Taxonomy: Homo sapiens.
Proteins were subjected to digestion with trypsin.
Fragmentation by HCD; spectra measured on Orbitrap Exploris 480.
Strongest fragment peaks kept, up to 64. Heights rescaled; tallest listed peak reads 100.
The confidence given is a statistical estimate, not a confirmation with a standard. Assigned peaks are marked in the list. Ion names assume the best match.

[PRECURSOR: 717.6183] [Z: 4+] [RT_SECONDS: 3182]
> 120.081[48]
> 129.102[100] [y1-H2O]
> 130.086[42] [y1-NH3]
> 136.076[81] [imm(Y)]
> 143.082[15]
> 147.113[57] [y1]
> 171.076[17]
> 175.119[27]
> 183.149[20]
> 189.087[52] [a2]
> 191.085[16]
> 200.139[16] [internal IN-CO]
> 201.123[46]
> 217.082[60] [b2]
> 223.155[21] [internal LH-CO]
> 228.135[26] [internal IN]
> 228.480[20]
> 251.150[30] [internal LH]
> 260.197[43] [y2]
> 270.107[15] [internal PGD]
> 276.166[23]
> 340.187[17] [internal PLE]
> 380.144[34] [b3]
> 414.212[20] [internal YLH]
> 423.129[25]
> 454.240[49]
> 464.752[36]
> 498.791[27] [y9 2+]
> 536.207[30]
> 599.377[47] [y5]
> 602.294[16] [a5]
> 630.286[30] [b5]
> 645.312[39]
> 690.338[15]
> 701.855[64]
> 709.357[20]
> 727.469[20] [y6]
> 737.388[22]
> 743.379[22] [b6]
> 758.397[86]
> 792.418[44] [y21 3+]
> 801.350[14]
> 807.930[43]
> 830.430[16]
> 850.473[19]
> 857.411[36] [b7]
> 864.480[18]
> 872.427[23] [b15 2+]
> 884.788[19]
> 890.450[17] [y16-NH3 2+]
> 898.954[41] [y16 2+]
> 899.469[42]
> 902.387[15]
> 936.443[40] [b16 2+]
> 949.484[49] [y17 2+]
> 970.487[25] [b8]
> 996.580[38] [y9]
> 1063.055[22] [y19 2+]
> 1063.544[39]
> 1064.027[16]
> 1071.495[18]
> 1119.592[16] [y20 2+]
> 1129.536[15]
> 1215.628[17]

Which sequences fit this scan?
SEYLHINITGEDRSQQPGDKPLELK
Probability: 0.99
Not ruled out: none

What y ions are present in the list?
y1, y2, y5, y6, y9, y16, y17, y19, y20 and y21.

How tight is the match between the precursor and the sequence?
theoretical_mz=717.6188; error=-0.7 ppm.

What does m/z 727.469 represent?
The ion at m/z 727.469 is y6, corresponding to the last 6 residues (KPLELK), charge 1+.